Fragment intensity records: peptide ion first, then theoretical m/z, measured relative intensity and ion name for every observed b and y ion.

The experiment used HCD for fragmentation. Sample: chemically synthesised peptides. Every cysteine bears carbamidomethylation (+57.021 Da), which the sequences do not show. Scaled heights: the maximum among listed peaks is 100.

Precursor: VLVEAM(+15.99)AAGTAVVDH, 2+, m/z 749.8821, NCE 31
156.077 34 y1
213.160 100 b2
271.104 27 y2
312.228 24 b3
370.172 29 y3
441.271 13 b4
469.241 13 y4
494.232 5 y10^2+
512.308 7 b5
529.750 6 y11^2+
540.278 15 y5
594.272 3 y12^2+
641.325 9 y6
643.806 7 y13^2+
659.343 6 b6
698.347 52 y7
730.380 6 b7
769.384 45 y8
801.417 4 b8
840.421 44 y9
987.456 25 y10
1058.494 32 y11
1187.536 31 y12
1286.604 10 y13

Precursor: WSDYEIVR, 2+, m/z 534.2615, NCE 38
175.119 53 y1
274.187 25 y2
387.271 49 y3
516.314 36 y4
679.377 84 y5
794.404 59 y6
881.436 100 y7

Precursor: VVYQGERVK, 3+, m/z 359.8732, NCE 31
147.113 14 y1
199.144 11 b2
246.181 2 y2
294.677 1 y5^2+
358.706 12 y6^2+
402.282 8 y3
440.238 30 y7^2+
489.772 7 y8^2+
531.325 6 y4
588.346 100 y5
716.405 51 y6
879.468 9 y7

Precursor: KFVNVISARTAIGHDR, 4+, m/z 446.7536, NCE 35
175.119 35 y1
214.106 4 y3^2+
242.617 4 y4^2+
276.171 2 b2
290.146 6 y2
299.159 1 y5^2+
361.860 2 y10^3+
375.239 4 b3
427.205 4 y3
484.226 16 y4
489.282 6 b4
498.770 5 y9^2+
542.286 100 y10^2+
588.350 15 b5
594.348 5 b11^2+
597.310 5 y5
598.828 53 y11^2+
648.363 18 y12^2+
668.347 7 y6
705.384 36 y13^2+
754.918 5 y14^2+
769.395 5 y7

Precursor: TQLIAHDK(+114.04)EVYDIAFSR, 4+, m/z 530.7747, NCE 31
175.119 8 y1
205.113 2 y3^2+
230.114 36 b2
240.632 4 y4^2+
262.151 16 y2
297.174 3 y5^2+
343.198 14 b3
409.219 63 y3
436.219 1 y7^2+
456.282 2 b4
480.257 100 y4
509.919 3 b12^3+
511.275 2 b8^2+
575.796 6 b9^2+
593.341 21 y5
620.316 1 b15^3+
625.330 10 b10^2+
664.378 2 b6
706.862 3 b11^2+
708.367 22 y6
764.376 17 b12^2+
779.405 2 b7
832.905 1 y13^2+
871.431 6 y7
970.499 1 y8
1021.543 3 b8
1150.585 3 b9
1249.654 1 b10

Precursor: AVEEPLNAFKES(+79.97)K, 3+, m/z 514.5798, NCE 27
147.113 16 y1
171.113 100 b2
300.155 16 b3
314.111 7 y2
429.198 10 b4
557.271 91 y9^2+
571.249 5 y4
621.792 9 y10^2+
686.313 40 y11^2+
718.317 13 y5
789.354 10 y6
903.397 17 y7
1113.534 17 y9

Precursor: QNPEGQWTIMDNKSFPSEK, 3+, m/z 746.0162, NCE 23
243.109 30 b2
460.240 7 y4
526.256 7 y9^2+
591.777 7 y10^2+
648.319 3 y11^2+
698.842 10 y12^2+
791.882 17 y13^2+
855.911 7 y14^2+
884.422 23 y15^2+
948.943 7 y16^2+
997.470 100 y17^2+
1051.505 3 y9

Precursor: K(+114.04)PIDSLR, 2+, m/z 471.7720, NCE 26
175.119 6 y1
340.198 11 b2
350.703 10 y6^2+
375.235 15 y3
453.282 13 b3
490.262 18 y4
568.309 8 b4
603.346 30 y5
655.341 1 b5
700.399 100 y6
768.425 3 b6

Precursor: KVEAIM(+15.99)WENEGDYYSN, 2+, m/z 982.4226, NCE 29
133.061 34 y1
220.093 100 y2
228.171 9 b2
357.213 20 b3
383.156 39 y3
428.250 17 b4
541.334 74 b5
546.219 9 y4
623.792 15 b10^2+
688.370 54 b6
709.816 39 b12^2+
718.268 6 y6
791.348 12 b13^2+
847.310 4 y7
872.880 6 b14^2+
874.449 28 b7
916.396 8 b15^2+
961.353 9 y8
1003.492 39 b8
1117.535 21 b9
1246.577 18 b10
1303.599 7 b11
1418.626 36 b12
1581.689 8 b13